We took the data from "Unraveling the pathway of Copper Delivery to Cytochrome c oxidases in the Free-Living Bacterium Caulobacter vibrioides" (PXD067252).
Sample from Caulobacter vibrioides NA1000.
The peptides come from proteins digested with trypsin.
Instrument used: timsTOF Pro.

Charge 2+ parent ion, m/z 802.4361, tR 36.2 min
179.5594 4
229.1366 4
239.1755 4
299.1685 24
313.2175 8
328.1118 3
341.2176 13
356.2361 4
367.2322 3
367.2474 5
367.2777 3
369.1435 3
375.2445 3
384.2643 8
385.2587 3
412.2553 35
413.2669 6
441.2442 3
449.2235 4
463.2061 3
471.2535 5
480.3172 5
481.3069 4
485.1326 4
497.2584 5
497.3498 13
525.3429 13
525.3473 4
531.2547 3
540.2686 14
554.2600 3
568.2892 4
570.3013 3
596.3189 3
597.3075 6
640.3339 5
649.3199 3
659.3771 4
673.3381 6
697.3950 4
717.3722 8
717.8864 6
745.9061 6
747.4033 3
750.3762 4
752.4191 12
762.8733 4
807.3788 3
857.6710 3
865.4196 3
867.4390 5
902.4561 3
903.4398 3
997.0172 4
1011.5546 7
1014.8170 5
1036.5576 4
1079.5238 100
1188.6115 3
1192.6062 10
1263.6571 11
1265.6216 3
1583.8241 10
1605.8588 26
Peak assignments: internal GGIA 299.1685; internal PDD 328.1118; b4 341.2176; b5 412.2553; y4 497.2584; b6 525.3429; y10-18^2 531.2547; y10^2 540.2686; y5 568.2892; y14^2 717.3722; y7 752.4191; y8 867.4390; b11 1036.5576; y10 1079.5238; y11 1192.6062; y12 1263.6571
Potential peptides:
  IGGIALPDDLAAGQHR (99%)
Modifications: none
Formula: C69H114N22O22
Precursor mass error: +6.1 ppm
Explained intensity: 53%
Cleavages seen: 8 of 15
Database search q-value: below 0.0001
From protein: Pseudouridine synthase (CCNA_01915, A0A0H3C9F0)
Protein's organism: Caulobacter vibrioides
Measured neutral mass: 1602.858 Da
Residues whose order the peaks leave open: I1-G2, G3-I4, P7-D8, L10-A11, G13-R16